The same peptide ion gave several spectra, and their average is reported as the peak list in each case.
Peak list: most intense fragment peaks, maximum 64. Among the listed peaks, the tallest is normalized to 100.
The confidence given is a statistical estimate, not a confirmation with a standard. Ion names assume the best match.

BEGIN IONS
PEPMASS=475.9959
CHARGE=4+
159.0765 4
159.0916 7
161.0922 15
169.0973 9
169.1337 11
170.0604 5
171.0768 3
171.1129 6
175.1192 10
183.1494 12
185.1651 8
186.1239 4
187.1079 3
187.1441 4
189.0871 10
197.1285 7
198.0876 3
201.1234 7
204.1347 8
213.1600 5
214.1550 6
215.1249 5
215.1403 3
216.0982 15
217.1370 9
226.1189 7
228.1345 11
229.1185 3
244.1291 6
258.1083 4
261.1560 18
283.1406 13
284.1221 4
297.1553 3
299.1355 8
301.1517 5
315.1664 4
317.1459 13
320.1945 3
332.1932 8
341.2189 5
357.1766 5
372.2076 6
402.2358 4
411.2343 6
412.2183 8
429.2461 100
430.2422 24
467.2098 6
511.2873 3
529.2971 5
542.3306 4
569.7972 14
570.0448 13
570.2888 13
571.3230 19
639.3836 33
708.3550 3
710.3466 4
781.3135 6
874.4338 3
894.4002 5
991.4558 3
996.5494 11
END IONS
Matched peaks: y2+ +NK (261.1560), y3+ +A (332.1932), y4+ +P (429.2461), y4++ (215.1249), y5+ +I (542.3306), y6+ +P (639.3836), y6++ (320.1945), b2+ +TS (189.0871), b3+ +Q (317.1459), b5+ +LV (529.2971), y2-NH3+ (244.1291), y3-NH3+ (315.1664), y4-H2O+ (411.2343), b2-H2O+ (171.0768), b3-H2O+ (299.1355), b4-H2O+ (412.2183), b5-H2O+ (511.2873), a2+ (161.0922), internal PA (169.0973), internal LV-CO (185.1651), internal VS (187.1079), internal SQ-H2O (198.0876), internal LV (213.1600), internal SQ (216.0982), internal PAN (283.1406), internal QLV (341.2189), y4+ M+1 (430.2422)
Possible identities:
1. TSQLVSQIC(+57.02)NMPIPANK - confident, 99%
Elemental formula: C80H137N23O26S2; Calculated monoisotopic mass: 1899.9547 Da; Intensity explained: 57%; Cleavages seen: 8 of 16; Protein: 2-isopropylmalate synthase (leuA, P09151); Location: 269-285; Order taken from the database: T1-S2, L4-V5, S6-M11, N16-K17

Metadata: Species of origin: Escherichia coli. Which fragmentation method? HCD.